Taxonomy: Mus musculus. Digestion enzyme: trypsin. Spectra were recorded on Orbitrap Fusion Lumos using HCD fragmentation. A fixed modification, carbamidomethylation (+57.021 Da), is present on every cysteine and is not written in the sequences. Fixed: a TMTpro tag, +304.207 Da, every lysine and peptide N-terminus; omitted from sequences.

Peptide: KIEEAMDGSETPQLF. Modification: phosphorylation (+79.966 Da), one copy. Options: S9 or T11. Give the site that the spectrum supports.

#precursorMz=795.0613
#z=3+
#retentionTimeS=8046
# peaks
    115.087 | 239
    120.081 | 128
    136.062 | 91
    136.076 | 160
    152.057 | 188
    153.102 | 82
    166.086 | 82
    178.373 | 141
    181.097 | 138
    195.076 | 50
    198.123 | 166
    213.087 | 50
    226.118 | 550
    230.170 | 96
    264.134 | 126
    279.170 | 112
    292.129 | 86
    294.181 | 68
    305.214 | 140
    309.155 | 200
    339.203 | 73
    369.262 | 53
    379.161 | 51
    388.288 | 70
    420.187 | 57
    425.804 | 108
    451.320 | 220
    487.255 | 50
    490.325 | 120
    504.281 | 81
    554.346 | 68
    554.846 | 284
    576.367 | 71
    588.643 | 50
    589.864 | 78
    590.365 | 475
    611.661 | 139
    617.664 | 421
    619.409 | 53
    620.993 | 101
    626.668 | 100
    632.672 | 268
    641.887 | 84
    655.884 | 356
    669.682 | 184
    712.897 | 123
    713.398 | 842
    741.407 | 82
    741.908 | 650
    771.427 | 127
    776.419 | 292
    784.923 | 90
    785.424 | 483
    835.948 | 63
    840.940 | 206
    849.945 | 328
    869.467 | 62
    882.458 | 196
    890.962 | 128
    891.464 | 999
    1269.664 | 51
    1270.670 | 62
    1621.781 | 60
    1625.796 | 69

What is seen for b9++ at 785.424 and b10++ at 849.945 fits T11 and does not fit S9. T11 is the site: KIEEAMDGSET[Phospho]PQLF.

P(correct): 85%
Other contenders: KIEEAMDGS[Phospho]ETPQLF (15%)
Assignments (top candidate):
120.081	imm. F
166.086	y1
198.123	internal-PQ-CO
226.118	internal-PQ
279.170	y2
305.214	cleaved tag
339.203	internal-PQL
369.262	b1++
425.804	b2++
487.255	y4-NH3
490.325	b3++
504.281	y4
554.846	b4++
590.365	b5++
655.884	b6++
713.398	b7++
741.908	b8++
776.419	b9-H2O++
785.424	b9++
840.940	b10-H2O++
849.945	b10++
891.464	b11-H3PO4++